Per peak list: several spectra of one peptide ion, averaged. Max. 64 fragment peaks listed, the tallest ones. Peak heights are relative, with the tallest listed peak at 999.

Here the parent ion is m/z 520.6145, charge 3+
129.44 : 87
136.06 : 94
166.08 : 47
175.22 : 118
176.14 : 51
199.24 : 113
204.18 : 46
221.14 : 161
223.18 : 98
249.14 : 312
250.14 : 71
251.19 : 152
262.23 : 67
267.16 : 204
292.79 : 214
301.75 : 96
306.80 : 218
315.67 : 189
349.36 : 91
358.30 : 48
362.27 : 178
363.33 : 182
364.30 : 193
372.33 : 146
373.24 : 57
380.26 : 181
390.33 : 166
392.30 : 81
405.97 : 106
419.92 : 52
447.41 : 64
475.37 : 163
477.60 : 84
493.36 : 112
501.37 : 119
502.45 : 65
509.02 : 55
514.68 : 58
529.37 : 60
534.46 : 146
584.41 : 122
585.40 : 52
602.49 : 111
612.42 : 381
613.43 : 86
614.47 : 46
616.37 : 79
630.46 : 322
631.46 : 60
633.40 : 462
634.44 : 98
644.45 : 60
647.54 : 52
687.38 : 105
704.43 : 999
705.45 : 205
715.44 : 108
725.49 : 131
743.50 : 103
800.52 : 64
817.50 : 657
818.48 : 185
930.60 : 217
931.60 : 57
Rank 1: EHIIHLLANEQSR (high, 99%)
Chemical formula: C67H110N22O21
Matched intensity: 65%
Order taken from the database: E1-H2, N9-E10
Ions assigned:
175.22	y1+
262.23	y2+
267.16	b2+
315.67	b5++
362.27	b3-H2O+
372.33	b6++ or y3-H2O+
380.26	b3+
390.33	y3+
419.92	b7-H2O++
475.37	b4-H2O+
493.36	b4+
501.37	y4-H2O+
514.68	prec-H2O+++
534.46	y9++
612.42	b5-H2O+
613.43	b5-H2O+ M+1
616.37	y5-NH3+
630.46	b5+
631.46	b5+ M+1
633.40	y5+
634.44	y5+ M+1
647.54	y11++
687.38	y6-NH3+
704.43	y6+
705.45	y6+ M+1
725.49	b6-H2O+
743.50	b6+
800.52	y7-NH3+
817.50	y7+
818.48	y7+ M+1
930.60	y8+
931.60	y8+ M+1

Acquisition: Material from Zea mays was analysed. For these spectra the fragmentation method was HCD. Expect fragment mass errors of up to 0.5 m/z.